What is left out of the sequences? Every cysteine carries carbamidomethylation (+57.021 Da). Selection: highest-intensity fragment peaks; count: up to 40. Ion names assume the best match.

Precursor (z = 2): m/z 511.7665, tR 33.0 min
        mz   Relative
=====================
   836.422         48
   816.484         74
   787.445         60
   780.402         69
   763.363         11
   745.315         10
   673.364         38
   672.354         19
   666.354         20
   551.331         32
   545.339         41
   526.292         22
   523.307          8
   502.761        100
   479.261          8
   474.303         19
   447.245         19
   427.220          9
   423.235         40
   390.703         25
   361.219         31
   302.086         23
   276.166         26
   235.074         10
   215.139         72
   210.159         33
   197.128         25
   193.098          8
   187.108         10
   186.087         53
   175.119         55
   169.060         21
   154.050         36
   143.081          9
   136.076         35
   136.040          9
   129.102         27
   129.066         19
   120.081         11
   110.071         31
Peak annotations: 120.081 -> immonium F | 175.119 -> y1 | 215.139 -> a2 | 276.166 -> y2 | 390.703 -> y6^2 | 423.235 -> y3 | 447.245 -> y7^2 | 502.761 -> precursor-H2O^2 | 551.331 -> y4 | 666.354 -> y5 | 780.402 -> y6
Likeliest peptide: EINDKFTR 0.99
Precursor error: -0.8 ppm
Intensity explained: 39%
Cleavages seen: 7 of 7
Measured neutral mass: 1021.518 Da

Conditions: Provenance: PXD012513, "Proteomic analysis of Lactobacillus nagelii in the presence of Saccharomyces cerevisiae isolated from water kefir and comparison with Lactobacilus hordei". The sample: organism: Liquorilactobacillus hordei; strain: TMW 1.1822; material: whole culture cells; treatment: none (single culture); time: 10 hour; medium: water kefir medium. Proteins were digested with trypsin. Measured on Q Exactive HF (HCD).